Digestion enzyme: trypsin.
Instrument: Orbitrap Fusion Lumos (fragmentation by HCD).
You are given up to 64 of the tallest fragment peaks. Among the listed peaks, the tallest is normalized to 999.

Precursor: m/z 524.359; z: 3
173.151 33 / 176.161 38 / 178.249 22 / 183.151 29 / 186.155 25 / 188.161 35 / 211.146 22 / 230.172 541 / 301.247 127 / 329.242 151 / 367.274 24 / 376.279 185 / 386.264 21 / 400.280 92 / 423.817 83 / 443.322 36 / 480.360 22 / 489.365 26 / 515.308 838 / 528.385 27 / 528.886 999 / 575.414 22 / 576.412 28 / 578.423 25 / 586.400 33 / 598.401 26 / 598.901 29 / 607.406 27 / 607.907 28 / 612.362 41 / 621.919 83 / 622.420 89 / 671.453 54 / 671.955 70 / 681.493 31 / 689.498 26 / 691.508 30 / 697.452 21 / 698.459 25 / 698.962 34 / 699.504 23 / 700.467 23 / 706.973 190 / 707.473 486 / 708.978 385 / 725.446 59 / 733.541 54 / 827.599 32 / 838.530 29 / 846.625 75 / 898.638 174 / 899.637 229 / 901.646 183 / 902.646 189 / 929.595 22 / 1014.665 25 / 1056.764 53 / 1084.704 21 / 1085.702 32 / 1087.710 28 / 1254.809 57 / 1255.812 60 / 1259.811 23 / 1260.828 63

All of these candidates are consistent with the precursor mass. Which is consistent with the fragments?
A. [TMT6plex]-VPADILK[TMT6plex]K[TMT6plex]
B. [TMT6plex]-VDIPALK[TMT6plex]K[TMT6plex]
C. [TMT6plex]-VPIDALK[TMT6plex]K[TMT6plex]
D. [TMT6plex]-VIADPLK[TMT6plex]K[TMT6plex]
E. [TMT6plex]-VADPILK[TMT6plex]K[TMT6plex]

Candidate E: [TMT6plex]-VADPILK[TMT6plex]K[TMT6plex]. Matched fragment ions of the b and y series: 12 for A, 10 for B, 10 for C, 10 for D and 17 for E.

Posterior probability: 99%
Fragment annotation:
y1: 376.28
y2: 733.54
y2++: 367.27
y3: 846.63
y3++: 423.82
y4++: 480.36
y5: 1056.76
y5++: 528.89
y6++: 586.40
y7++: 621.92
b1: 329.24
b2: 400.28
b3: 515.31
b4: 612.36
b5: 725.45
b6: 838.53
b7++: 598.40
a1: 301.25
a5: 697.45
internal-PI-CO: 183.15
internal-PI: 211.15
internal-PILK[TMT6plex]: 681.49
cleaved tag: 230.17
b7++ isotope: 598.90
y7++ isotope: 622.42